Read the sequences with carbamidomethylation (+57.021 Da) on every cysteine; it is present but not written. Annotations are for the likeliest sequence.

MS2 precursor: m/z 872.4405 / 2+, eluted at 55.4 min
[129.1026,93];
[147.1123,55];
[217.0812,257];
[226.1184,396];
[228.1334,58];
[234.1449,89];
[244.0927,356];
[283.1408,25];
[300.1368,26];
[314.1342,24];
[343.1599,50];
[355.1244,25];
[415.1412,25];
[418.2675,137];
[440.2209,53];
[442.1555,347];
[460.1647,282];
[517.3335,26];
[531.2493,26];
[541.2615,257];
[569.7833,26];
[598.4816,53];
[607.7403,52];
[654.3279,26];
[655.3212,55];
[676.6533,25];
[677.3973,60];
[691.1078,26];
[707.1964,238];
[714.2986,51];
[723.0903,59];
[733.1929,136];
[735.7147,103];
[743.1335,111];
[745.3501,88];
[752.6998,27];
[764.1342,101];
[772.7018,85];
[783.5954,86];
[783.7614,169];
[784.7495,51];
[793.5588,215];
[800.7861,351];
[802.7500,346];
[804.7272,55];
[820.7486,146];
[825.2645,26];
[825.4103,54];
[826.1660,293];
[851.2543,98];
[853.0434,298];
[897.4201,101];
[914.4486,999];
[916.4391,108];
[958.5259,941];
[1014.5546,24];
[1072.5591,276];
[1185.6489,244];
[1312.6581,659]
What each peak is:
147.11	y1
234.14	y2
418.27	y4
517.33	y5
958.53	y9
1072.56	y10
1185.65	y11
217.08	b2
460.16	b5
129.10	y1-H2O
442.16	b5-H2O
228.13	int. GAV
244.09	int. DGA
314.13	int. PTD
343.16	int. DQV
541.26	int. PTDQV
Peptide: SEDGAVLNPTDQVLASK (prob. 0.99)
Modified residues: none | Theoretical neutral mass: 1742.8687 Da | Intensity explained: 37% | Backbone bonds with an ion: 9 of 16 | Neutral mass: 1742.866 Da | Order taken from the database: S1-E2, D3-A5, P9-Q12, L14-A15

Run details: Taxon: Arabidopsis thaliana. Sample conditions: strain: Col-0; material: roots; treatment: naphthyl acetic acid; dose: 5 µM; time: 3 days after treatment (17 days growth); medium: 0.3x Murashige and Skoog, 1% sucrose, liquid; extract: anti-GFP co-immunoprecipitation of crosslinked microsomes. Protein cleavage by trypsin. Mass spectrometer: Q Exactive.